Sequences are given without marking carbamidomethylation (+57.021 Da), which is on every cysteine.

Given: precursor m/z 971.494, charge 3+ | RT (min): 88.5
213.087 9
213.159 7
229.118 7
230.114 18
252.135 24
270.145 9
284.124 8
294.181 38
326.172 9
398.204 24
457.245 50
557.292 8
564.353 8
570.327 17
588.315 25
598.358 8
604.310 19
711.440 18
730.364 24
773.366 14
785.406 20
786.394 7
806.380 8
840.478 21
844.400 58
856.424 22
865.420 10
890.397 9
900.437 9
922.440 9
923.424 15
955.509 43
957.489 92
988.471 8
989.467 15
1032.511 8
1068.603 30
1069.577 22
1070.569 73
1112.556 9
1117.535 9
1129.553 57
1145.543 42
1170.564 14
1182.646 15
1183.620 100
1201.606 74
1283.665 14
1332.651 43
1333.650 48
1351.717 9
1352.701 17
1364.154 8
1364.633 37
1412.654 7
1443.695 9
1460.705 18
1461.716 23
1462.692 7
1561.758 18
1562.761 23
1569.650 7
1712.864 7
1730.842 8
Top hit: GLIKDALEN[Deamidated]IDPATQMMILNCIYFK
ID confidence: 99%
Modifications: deamidation on N9
Monoisotopic mass: 2911.4534 Da
Intensity explained: 68%
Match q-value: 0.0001
Organism: Homo sapiens
Order not shown by the fragments: G1-A6, P12-A13, F24-K25
Fragment ions: 213.087 is int. DP, 229.118 is int. N[Deamidated]I, 230.114 is int. TQ, 252.135 is int. PAT-H2O, 270.145 is int. PAT, 284.124 is int. DPA, 294.181 is y2, 326.172 is int. IDP, 398.204 is int. PATQ, 457.245 is y3, 570.327 is y4, 598.358 is b6, 711.440 is b7, 730.364 is y5, 840.478 is b8, 844.400 is y6, 856.424 is b16 2+, 865.420 is y14 2+, 955.509 is b9, 957.489 is y7, 1068.603 is b10, 1070.569 is y8, 1183.620 is b11, 1201.606 is y9, 1332.651 is y10, 1333.650 is y10 M+1, 1351.717 is b13, 1443.695 is y11-NH3, 1460.705 is y11, 1461.716 is y11 M+1, 1561.758 is y12, 1562.761 is y12 M+1

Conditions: Derived from Homo sapiens. The sample: material: depleted plasma; treatment: adalimumab; clinical group: axial spondyloarthritis, non-responder. The peptides result from digestion with trypsin. Note that the instrument was Q Exactive HF.